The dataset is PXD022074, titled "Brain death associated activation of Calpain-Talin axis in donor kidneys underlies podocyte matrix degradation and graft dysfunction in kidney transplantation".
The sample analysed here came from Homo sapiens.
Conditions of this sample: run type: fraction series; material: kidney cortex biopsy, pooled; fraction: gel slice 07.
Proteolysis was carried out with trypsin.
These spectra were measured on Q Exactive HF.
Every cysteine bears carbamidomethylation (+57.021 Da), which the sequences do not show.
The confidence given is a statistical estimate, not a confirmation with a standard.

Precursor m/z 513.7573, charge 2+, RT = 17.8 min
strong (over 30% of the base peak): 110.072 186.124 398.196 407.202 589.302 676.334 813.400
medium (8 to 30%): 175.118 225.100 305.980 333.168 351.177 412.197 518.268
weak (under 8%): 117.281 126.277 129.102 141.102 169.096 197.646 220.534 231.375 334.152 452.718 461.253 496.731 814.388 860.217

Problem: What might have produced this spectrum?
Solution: NVHSAGAAGSR - 99%

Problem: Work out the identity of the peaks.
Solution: 110.072 is Imm-H, 175.118 is y1+, 186.124 is a2+, 225.100 is int HS, 333.168 is b3-H2O+, 334.152 is b3-NH3+, 351.177 is b3+, 398.196 is y9-H2O++, 407.202 is y9++, 461.253 is y5+, 518.268 is y6+, 589.302 is y7+, 676.334 is y8+, 813.400 is y9+

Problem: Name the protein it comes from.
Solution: Isoform 2 of Inter-alpha-trypsin inhibitor heavy chain H4 (ITIH4, Q14624-2), residues 617 to 627; the same sequence is also encoded elsewhere (other genes: 1).